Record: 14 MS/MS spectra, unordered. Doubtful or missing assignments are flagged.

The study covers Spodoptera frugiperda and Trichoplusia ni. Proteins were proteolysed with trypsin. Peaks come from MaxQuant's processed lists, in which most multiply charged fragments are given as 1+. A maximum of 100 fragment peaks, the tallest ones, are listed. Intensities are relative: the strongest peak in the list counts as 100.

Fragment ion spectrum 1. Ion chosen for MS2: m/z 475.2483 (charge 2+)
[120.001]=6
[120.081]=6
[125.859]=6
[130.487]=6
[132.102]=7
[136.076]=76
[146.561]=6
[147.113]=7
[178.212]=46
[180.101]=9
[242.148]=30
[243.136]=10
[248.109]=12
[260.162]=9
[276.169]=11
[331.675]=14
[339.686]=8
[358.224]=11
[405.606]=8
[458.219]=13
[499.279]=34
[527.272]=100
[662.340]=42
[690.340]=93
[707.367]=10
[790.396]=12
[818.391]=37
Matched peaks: 132.10 y1, 260.16 y2, 527.27 b4, 690.34 b5, 818.39 b6, 243.14 y2-NH3, 499.28 a4, 662.34 a5, 790.40 a6, 136.08 Y immonium
First choice: RSPWYQI - highly likely, 85%
Modified residues: none | Chemical formula: C45H64N12O11 | Precursor error: +0.3 ppm | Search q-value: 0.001

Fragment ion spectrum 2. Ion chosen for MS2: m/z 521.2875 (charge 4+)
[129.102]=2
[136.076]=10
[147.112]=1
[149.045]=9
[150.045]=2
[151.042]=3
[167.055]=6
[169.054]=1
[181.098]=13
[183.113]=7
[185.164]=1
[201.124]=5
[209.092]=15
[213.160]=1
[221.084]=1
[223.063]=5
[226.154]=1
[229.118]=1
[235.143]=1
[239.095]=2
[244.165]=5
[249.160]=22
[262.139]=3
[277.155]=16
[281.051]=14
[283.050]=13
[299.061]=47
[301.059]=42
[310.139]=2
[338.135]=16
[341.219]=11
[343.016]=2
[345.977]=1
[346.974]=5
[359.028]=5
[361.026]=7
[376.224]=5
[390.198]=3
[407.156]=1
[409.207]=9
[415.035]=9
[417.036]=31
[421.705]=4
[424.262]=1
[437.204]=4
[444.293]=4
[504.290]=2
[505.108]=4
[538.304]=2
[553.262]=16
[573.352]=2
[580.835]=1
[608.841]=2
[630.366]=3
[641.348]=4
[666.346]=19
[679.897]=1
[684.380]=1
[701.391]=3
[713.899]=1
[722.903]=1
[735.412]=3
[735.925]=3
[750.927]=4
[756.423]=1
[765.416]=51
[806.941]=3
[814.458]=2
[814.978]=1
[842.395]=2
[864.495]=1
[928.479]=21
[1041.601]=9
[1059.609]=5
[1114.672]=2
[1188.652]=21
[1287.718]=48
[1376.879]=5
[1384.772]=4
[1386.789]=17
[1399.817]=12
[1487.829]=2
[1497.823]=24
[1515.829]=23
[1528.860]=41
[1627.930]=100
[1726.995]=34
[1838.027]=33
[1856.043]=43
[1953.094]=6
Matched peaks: 147.11 y1, 244.17 y2, 341.22 y3, 1114.67 y11, 424.26 y12^3, 1399.82 y13, 1528.86 y14, 1627.93 y15, 814.46 y15^2, 1727.00 y16, 1856.04 y17, 1953.09 y18, 129.10 y1-H2O, 226.15 y2-H2O, 756.42 y14-NH3^2, 1838.03 y17-H2O, 209.09 b2-H2O, 338.14 b3-H2O, 437.20 b4-H2O
First choice: EPEVVEERPPLRAPAAPPK - almost certain, 99%
Modified residues: none | Chemical formula: C93H152N26O28 | Precursor error: -2.9 ppm | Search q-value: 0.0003 | Taxon: Trichoplusia ni

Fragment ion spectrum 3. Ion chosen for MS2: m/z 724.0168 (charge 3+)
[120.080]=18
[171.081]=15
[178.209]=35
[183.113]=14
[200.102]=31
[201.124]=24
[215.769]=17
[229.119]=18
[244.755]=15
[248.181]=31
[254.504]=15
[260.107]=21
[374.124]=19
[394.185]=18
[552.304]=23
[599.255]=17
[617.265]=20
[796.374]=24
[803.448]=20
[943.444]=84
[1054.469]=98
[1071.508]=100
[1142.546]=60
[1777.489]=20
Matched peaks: 552.30 y4, 796.37 y6, 943.44 y7, 1071.51 y8, 1142.55 y9, 229.12 b2, 617.27 b5, 1054.47 y8-NH3, 599.26 b5-H2O, 201.12 a2, 200.10 int AQ, 260.11 int MQ, 120.08 F immonium
First choice: EVMQEVAQLAQFDEELYK - highly likely, 90%
Modified residues: none | Chemical formula: C96H148N22O33S | Precursor error: -0.7 ppm | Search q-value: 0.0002

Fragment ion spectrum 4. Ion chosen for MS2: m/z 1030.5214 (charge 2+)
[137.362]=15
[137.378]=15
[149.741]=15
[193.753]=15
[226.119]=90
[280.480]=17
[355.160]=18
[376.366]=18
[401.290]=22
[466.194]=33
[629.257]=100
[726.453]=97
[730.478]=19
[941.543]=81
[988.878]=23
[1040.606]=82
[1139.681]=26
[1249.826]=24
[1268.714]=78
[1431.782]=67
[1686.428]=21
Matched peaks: 401.29 y3, 726.45 y6, 941.54 y8, 1040.61 y9, 1139.68 y10, 1268.71 y11, 1431.78 y12, 466.19 b4, 629.26 b5, 226.12 int PQ, 355.16 int EPQ
First choice: (pyro)-QEPQYYEVVSQPIDLLR - almost certain, 99%
Modified residues: cyclisation to pyroglutamate on the N-terminus | Chemical formula: C94H142N22O30 | Precursor error: +1.0 ppm | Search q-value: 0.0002

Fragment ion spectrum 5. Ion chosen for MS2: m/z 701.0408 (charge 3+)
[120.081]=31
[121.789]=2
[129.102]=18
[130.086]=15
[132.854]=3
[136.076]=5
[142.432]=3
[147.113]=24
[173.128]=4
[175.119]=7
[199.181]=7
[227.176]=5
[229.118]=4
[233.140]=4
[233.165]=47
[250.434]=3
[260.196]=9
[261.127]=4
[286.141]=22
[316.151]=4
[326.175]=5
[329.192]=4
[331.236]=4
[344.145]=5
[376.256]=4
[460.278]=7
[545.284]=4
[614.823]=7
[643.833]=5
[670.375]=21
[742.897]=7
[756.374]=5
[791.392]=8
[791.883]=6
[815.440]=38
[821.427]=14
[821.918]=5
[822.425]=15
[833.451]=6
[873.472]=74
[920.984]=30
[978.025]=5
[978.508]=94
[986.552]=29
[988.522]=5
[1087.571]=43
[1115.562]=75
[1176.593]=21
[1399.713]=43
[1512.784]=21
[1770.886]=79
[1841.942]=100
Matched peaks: 147.11 y1, 260.20 y2, 331.24 y3, 460.28 y4, 873.47 y8, 986.55 y9, 643.83 y11^2, 920.98 y16^2, 815.44 b7, 978.51 b8, 1115.56 b9, 614.82 b10^2, 1399.71 b12, 1512.78 b13, 821.43 b14^2, 1770.89 b15, 1841.94 b16, 129.10 y1-H2O, 130.09 y1-NH3, 233.17 a2, 1087.57 a9, 329.19 int TAR, 120.08 F immonium, 136.08 Y immonium
First choice: FITARPEYHLGNIEEALK - almost certain, 99%
Modified residues: none | Chemical formula: C96H149N25O28 | Precursor error: +0.1 ppm | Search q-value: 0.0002 | Taxon: Trichoplusia ni

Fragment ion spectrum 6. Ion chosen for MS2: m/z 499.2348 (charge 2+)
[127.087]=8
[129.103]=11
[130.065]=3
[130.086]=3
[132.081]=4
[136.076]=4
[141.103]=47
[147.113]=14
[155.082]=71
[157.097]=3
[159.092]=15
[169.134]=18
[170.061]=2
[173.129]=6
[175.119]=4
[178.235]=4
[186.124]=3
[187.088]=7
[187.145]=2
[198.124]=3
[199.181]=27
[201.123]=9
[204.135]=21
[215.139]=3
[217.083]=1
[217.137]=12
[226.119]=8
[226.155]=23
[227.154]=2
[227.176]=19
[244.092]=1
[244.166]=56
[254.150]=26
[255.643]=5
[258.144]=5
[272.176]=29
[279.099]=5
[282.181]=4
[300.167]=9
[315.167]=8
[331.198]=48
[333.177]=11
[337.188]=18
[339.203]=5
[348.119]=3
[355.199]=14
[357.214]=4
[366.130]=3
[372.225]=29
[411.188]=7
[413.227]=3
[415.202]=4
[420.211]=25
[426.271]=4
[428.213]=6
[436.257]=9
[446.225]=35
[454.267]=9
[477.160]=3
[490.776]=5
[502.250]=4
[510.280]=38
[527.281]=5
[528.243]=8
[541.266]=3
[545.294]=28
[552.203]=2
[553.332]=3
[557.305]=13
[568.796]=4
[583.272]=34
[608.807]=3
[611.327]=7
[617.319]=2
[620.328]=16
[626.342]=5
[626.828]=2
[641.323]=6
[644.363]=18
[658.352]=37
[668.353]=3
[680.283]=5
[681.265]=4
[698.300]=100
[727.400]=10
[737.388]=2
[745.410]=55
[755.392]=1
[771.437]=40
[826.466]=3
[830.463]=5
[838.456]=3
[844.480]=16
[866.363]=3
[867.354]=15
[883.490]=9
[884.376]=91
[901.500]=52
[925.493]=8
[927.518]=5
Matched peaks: 147.11 y1, 204.14 y2, 333.18 y3, 420.21 y4, 583.27 y5, 698.30 y6, 884.38 y7, 415.20 b3, 129.10 y1-H2O, 130.09 y1-NH3, 186.12 y2-H2O, 315.17 y3-H2O, 680.28 y6-H2O, 866.36 y7-H2O, 867.35 y7-NH3, 272.18 a2, 348.12 int DYS-H2O, 366.13 int DYS, 136.08 Y immonium, 159.09 W immonium
First choice: IWDYSEGK - almost certain, 99%
Modified residues: none | Chemical formula: C46H64N10O15 | Precursor error: -0.2 ppm | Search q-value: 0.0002 | Taxon: Trichoplusia ni

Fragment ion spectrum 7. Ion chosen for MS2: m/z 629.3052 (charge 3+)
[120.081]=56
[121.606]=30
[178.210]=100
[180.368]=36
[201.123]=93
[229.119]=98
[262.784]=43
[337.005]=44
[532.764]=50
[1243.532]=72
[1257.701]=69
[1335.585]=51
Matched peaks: 1243.53 y9, 229.12 b2, 201.12 a2, 120.08 F immonium
First choice: LDTTLVDFTDM(ox)KWER - about even, 60%

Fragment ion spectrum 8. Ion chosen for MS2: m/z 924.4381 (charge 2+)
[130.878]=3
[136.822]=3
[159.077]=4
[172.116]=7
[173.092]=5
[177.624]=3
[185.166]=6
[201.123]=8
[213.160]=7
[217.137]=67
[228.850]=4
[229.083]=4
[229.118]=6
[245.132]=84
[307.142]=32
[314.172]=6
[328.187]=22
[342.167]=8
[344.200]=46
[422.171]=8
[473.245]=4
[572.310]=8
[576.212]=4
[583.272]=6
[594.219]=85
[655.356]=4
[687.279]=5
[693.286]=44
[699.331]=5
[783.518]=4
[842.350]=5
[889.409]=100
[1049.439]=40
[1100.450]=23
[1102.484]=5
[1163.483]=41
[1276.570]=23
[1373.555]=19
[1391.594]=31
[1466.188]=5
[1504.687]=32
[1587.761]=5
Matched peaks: 307.14 y2, 422.17 y3, 594.22 y5, 693.29 y6, 889.41 y8, 1049.44 y9, 1163.48 y10, 1276.57 y11, 1391.59 y12, 1504.69 y13, 245.13 b2, 344.20 b3, 572.31 b5, 576.21 y5-H2O, 217.14 a2, 185.17 int LV-CO, 201.12 int LD-CO, 213.16 int LV, 229.12 int LD, 328.19 int VLD, 583.27 int PVVGDD
First choice: MLVLDLNC(cam)PVVGDDC(cam)K - almost certain, 99%
Modified residues: carbamidomethylation on C8 and carbamidomethylation on C15 | Chemical formula: C77H130N20O26S3 | Precursor error: -0.6 ppm | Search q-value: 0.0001

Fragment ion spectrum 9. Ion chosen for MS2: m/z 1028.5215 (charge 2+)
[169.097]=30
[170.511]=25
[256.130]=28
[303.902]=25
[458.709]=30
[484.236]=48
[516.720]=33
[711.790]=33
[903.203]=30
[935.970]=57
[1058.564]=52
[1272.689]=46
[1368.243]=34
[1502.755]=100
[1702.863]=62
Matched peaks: 1058.56 y9, 1272.69 y11, 1502.76 y13, 1702.86 y15, 935.97 y17^2, 169.10 int PA, 256.13 int PAS
First choice: ANPASLDDTLFEGHLNLTK - highly likely, 90%
Modified residues: none | Chemical formula: C90H142N24O31 | Precursor error: +0.6 ppm | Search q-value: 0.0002 | Taxon: Trichoplusia ni

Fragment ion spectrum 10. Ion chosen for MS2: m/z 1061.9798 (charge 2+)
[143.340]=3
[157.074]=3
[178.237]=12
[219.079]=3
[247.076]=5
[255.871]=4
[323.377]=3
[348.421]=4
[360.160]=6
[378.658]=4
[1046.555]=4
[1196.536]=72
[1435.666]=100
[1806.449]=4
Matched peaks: 1196.54 y11, 1435.67 y14, 247.08 b2, 360.16 b3, 219.08 a2
First choice: DMLAEQPAAPSYGSAAQMER - about even, 60%

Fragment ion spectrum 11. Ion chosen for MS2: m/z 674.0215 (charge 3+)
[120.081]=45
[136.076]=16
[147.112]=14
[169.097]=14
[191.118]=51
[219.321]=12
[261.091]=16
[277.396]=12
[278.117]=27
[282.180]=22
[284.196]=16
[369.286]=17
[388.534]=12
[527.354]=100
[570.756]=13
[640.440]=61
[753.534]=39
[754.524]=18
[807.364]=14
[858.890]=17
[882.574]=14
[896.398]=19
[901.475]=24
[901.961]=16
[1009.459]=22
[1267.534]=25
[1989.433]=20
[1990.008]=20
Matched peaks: 147.11 y1, 527.35 y5, 640.44 y6, 753.53 y7, 882.57 y8, 901.48 y17^2, 1009.46 b10, 1267.53 b12, 191.12 a2, 169.10 int PA, 282.18 int LPA, 284.20 int ALV, 120.08 F immonium
First choice: AFGDRFSGGNEEILPALVK - highly likely, 90%
Modified residues: none | Chemical formula: C91H142N24O28 | Precursor error: +0.1 ppm | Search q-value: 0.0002 | Taxon: Trichoplusia ni

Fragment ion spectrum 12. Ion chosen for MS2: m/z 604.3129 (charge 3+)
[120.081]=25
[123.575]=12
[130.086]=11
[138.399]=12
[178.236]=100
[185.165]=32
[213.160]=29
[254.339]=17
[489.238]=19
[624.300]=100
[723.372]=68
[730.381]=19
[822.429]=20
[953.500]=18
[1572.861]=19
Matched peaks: 624.30 y5, 723.37 y6, 822.43 y7, 213.16 b2, 130.09 y1-NH3, 185.17 a2, 120.08 F immonium
First choice: VLVATNFDEVVFDTNK - highly likely, 90%
Modified residues: none | Chemical formula: C82H127N19O27 | Precursor error: +1.1 ppm | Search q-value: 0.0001 | Taxon: Trichoplusia ni

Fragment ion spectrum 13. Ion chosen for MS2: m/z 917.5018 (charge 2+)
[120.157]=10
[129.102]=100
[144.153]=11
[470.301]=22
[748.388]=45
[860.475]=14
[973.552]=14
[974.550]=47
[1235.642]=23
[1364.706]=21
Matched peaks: 748.39 y7, 974.55 y9, 1235.64 y11, 1364.71 y12, 470.30 b4, 973.55 b8, 129.10 y1-H2O
First choice: DLKLENFLISNEGTIK - highly likely, 90%
Modified residues: none | Chemical formula: C82H136N20O27 | Precursor error: +0.4 ppm | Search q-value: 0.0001

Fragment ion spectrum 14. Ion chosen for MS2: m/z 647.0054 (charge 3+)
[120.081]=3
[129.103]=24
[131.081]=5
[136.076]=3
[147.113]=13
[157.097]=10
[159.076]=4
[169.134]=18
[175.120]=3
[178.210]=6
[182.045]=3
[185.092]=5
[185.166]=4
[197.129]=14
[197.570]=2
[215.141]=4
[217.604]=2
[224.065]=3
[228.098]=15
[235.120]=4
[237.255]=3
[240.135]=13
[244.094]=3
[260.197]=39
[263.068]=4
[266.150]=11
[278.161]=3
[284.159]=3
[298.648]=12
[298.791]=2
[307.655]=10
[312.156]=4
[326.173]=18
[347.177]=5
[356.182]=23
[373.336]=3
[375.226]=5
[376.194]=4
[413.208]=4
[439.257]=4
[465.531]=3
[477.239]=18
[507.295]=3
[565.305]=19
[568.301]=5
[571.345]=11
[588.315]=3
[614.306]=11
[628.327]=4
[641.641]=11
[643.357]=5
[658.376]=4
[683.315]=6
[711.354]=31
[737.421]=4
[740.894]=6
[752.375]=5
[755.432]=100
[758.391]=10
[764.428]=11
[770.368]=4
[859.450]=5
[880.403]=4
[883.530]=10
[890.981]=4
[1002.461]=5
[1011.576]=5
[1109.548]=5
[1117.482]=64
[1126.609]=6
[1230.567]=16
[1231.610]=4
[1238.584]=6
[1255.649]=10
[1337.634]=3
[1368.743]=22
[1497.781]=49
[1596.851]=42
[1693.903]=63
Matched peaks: 147.11 y1, 260.20 y2, 375.23 y3, 571.35 y5, 658.38 y6, 755.43 y7, 883.53 y8, 1011.58 y9, 1126.61 y10, 1255.65 y11, 628.33 y11^2, 1368.74 y12, 1497.78 y13, 1596.85 y14, 1693.90 y15, 565.31 y15^3, 890.98 y16^2, 159.08 b2, 129.10 y1-H2O, 737.42 y7-H2O, 228.10 b3-H2O, 131.08 a2, 157.10 int SP-CO, 169.13 int PV-CO, 185.09 int SP, 197.13 int PV, 244.09 int DQ, 266.15 int SPV-H2O, 284.16 int SPV, 312.16 int PVD, 326.17 int PVE, 439.26 int PVEL, 568.30 int PVELE
First choice: ASSPVELEDQKPSPVDLK - almost certain, 99%
Modified residues: none | Chemical formula: C84H139N21O31 | Precursor error: -0.1 ppm | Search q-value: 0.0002 | Taxon: Trichoplusia ni